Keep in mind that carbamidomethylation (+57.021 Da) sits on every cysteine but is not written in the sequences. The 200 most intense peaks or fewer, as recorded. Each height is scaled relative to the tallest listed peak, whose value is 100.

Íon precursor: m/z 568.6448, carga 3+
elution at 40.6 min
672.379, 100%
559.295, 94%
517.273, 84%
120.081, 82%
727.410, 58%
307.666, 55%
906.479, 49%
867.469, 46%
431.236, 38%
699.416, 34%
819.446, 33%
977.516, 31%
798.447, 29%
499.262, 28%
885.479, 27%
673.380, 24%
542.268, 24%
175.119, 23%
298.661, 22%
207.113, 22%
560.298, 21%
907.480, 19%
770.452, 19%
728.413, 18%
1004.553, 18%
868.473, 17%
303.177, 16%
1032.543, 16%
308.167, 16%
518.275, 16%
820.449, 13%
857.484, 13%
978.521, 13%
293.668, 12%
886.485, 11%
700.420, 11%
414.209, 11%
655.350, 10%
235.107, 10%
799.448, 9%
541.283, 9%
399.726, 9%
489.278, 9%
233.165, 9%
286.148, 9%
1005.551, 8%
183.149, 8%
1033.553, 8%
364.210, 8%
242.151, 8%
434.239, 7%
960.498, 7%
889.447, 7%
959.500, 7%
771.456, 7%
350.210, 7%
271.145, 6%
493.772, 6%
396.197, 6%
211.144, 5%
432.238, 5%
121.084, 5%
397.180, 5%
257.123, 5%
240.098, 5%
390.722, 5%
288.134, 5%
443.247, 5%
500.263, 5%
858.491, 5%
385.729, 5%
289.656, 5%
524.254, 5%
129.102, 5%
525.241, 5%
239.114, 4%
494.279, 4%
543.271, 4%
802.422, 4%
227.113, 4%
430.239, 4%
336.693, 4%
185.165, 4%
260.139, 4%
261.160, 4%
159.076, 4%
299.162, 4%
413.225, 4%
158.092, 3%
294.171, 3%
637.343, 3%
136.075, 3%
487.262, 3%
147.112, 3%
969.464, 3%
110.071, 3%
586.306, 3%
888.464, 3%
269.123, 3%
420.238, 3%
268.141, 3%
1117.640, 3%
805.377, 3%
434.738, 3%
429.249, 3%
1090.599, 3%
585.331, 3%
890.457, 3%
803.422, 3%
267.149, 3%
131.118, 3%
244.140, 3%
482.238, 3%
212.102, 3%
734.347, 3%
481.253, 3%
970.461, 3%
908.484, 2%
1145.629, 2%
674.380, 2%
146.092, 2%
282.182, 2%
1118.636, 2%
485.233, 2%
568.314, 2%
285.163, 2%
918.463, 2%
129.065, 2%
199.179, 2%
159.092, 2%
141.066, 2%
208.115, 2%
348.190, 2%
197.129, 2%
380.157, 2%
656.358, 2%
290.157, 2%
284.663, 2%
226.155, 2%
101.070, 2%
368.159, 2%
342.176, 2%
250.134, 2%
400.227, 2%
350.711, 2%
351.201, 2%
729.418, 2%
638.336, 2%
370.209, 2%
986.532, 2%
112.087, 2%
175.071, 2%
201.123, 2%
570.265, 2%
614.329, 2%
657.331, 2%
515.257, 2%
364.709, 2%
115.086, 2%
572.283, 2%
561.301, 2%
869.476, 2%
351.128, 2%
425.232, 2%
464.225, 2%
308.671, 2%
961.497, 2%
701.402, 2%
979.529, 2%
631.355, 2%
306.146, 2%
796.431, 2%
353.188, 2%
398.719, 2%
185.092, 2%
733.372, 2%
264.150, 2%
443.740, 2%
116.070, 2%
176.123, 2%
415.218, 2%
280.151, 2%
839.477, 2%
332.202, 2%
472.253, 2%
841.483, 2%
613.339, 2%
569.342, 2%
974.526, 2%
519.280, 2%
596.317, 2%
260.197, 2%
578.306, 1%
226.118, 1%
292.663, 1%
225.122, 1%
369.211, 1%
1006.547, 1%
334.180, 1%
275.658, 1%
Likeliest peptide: SRVSSPLASFLQQQR, high, 99%
Modifications: none
Theoretical neutral mass: 1702.9115 Da
Mass error: +0.6 ppm
Cleavages seen: 12 of 14
Neutral mass: 1702.913 Da
Order not shown by the fragments: S1-R2, V3-S4
Ions assigned:
ion	m/z
y5	672.379
y4	559.295
b5	517.273
imm(F)	120.081
b7	727.410
b6²⁺	307.666
y7	906.479
b9-H2O	867.469
y3	431.236
a7	699.416
y6	819.446
y8	977.516
b8	798.447
b5-H2O	499.262
b9	885.479
y5+i	673.380
y4-NH3	542.268
y1	175.119
b6-H2O²⁺	298.661
b4-NH3²⁺	207.113
y4+i	560.298
y7+i	907.480
a8	770.452
b7+i	728.413
a10	1004.553
b9-H2O+i	868.473
y2	303.177
b10	1032.543
b6²⁺+i	308.167
b5+i	518.275
y6+i	820.449
a9	857.484
y8+i	978.521
b9+i	886.485
a7+i	700.420
y3-NH3	414.209
y5-NH3	655.350
internal SF	235.107
b8+i	799.448
y4-H2O	541.283
b8²⁺	399.726
a5	489.278
internal FL-CO	233.165
y2-NH3	286.148
a10+i	1005.551
internal PL-CO	183.149
b10+i	1033.553
b7²⁺	364.210
internal LQ	242.151
b9-H2O²⁺	434.239
y8-NH3	960.498
y7-NH3	889.447
y8-H2O	959.500
a8+i	771.456
internal PL	211.144
y3+i	432.238
imm(F)+i	121.084
internal QQ	257.123
b8-H2O²⁺	390.722
internal ASF-H2O	288.134
b9²⁺	443.247
b5-H2O+i	500.263
a9+i	858.491
y4-NH3+i	543.271
y6-NH3	802.422
b2-NH3	227.113
b4	430.239
y5²⁺	336.693
internal FL	261.160
internal AS	159.076
b6-H2O²⁺+i	299.162
y3-H2O	413.225
y1-NH3	158.092
b12²⁺	637.343
y7-H2O	888.464
a11	1117.640
b9-H2O²⁺+i	434.738
y9	1090.599
y7-NH3+i	890.457
y6-NH3+i	803.422
b2	244.140
y7+2i	908.484
b11	1145.629
y5+2i	674.380
internal PLA	282.182
a11+i	1118.636
internal AS-H2O	141.066
internal SFL	348.190
y5-NH3+i	656.358
imm(Q)	101.070
b5-H2O²⁺	250.134
b8²⁺+i	400.227
b7+2i	729.418
internal LQQ	370.209
imm(R-NH3)	112.087
internal SS	175.071
b6	614.329
b7²⁺+i	364.709
y4+2i	561.301
b9-H2O+2i	869.476
b6²⁺+2i	308.671
y8-NH3+i	961.497
y8+2i	979.529
internal ASF	306.146
internal SP	185.092
y1+i	176.123
y4²⁺	280.151
b5+2i	519.280
b6-H2O	596.317
internal SPLA	369.211
a10+2i	1006.547

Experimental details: Sample details: run type: standard. Precursor fragmentation: HCD. No biological sample was used; the peptides were synthesised.